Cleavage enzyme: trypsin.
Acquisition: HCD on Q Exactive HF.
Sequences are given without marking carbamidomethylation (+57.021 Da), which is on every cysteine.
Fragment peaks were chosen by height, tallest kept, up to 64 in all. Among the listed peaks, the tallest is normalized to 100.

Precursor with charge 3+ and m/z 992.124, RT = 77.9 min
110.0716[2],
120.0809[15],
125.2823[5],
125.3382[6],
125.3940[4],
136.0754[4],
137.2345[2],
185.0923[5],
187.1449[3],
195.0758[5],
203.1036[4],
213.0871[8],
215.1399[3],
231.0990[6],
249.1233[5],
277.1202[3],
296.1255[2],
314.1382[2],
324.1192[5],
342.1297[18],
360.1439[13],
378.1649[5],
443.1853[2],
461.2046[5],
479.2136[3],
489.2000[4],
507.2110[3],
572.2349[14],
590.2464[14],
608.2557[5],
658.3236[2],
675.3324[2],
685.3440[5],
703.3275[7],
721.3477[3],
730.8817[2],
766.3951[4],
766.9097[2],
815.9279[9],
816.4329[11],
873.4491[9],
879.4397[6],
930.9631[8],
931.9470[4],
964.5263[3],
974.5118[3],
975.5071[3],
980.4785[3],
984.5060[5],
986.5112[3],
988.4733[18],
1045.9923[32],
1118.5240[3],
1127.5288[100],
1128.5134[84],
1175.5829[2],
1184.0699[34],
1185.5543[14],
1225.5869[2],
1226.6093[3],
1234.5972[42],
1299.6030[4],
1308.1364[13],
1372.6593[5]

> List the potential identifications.
ETEFTIYDDDDVASFLEGLEERPQR (prob. 0.99)

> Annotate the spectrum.
F immonium: 120.0809
Y immonium: 136.0754
int. TI-CO: 187.1449
a2: 203.1036
b2-H2O: 213.0871
int. TI: 215.1399
b2: 231.0990
int. FT: 249.1233
int. EF: 277.1202
b3-H2O: 342.1297
b3: 360.1439
a4: 479.2136
b4-H2O: 489.2000
b4: 507.2110
b5-H2O: 590.2464
b5: 608.2557
b6-H2O: 703.3275
b6: 721.3477
y12 2+: 730.8817
y13 2+: 766.3951
y14 2+: 815.9279
y14 2+ isotope: 816.4329
y15 2+: 873.4491
y16 2+: 930.9631
y8: 984.5060
y17 2+: 988.4733
y18 2+: 1045.9923
y19-H2O 2+: 1118.5240
y19 2+: 1127.5288
y20 2+: 1184.0699
y21-H2O 2+: 1225.5869
y21 2+: 1234.5972
y22-NH3 2+: 1299.6030
y22 2+: 1308.1364
y23 2+: 1372.6593